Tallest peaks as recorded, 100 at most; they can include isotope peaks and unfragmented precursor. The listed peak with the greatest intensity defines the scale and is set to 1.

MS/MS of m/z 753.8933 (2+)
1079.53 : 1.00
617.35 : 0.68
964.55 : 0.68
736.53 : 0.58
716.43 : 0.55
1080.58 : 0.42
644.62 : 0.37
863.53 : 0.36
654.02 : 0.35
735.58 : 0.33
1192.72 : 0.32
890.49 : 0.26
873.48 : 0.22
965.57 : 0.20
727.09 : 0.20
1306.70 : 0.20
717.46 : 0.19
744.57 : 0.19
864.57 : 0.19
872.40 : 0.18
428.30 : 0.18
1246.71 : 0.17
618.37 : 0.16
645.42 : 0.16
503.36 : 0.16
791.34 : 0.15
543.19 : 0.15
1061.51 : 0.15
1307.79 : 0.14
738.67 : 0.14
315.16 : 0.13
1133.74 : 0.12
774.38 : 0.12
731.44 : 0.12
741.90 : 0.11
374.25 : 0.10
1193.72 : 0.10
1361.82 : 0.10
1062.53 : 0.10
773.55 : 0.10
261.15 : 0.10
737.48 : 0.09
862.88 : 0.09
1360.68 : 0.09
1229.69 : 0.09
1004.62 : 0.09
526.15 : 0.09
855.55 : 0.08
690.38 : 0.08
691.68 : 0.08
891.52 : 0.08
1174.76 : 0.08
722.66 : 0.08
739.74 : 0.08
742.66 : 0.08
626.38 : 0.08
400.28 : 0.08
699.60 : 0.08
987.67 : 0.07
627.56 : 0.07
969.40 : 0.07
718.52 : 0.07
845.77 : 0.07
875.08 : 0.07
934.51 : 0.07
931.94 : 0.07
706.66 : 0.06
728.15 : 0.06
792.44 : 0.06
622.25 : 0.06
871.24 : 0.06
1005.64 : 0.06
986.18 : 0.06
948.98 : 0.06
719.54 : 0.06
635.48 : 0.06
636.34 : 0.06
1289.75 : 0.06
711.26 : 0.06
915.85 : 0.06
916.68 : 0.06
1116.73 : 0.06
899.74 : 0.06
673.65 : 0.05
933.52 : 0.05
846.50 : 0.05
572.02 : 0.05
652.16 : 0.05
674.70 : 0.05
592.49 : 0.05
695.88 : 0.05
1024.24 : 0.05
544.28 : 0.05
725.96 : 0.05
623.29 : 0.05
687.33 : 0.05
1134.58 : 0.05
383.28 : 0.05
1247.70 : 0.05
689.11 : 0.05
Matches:
#1 SLNLDTFVNELNK (prob. 0.99)
PTMs: none
Formula: C66H107N17O23
Intensity explained: 60%
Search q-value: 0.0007
Precursor neutral mass: 1505.772 Da
Peak labels: 261.15 = y2+, 315.16 = b3+, 374.25 = y3+, 400.28 = a4+, 428.30 = b4+, 503.36 = y4+, 543.19 = b5+, 544.28 = b5+ 13C, 617.35 = y5+, 618.37 = y5+ 13C, 626.38 = b6-H2O+, 654.02 = y11++, 716.43 = y6+, 717.46 = y6+ 13C, 774.38 = b7-NH3+, 791.34 = b7+, 792.44 = b7+ 13C, 846.50 = y7-NH3+, 863.53 = y7+, 864.57 = y7+ 13C, 872.40 = b8-H2O+, 873.48 = b8-NH3+, 890.49 = b8+, 891.52 = b8+ 13C, 964.55 = y8+, 965.57 = y8+ 13C, 1004.62 = b9+, 1005.64 = b9+ 13C, 1079.53 = y9+, 1080.58 = y9+ 13C, 1133.74 = b10+, 1134.58 = b10+ 13C, 1192.72 = y10+, 1193.72 = y10+ 13C, 1229.69 = b11-NH3+, 1246.71 = b11+, 1247.70 = b11+ 13C, 1289.75 = y11-NH3+, 1306.70 = y11+, 1307.79 = y11+ 13C, 1360.68 = b12+

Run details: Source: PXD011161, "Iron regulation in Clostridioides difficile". The sample was prepared from Clostridioides difficile 050-P50-2011. Experimental condition: material: cells (cytoplasmic proteome); genotype: wild type; treatment: high iron; dose: 15 µM iron; time: exponential growth phase; medium: Clostridium difficile minimal medium (CDMM). The protein sample was treated with trypsin for digestion. How were the spectra acquired? On LTQ Orbitrap Elite, using CID. Fragment m/z values are accurate only to about 0.5.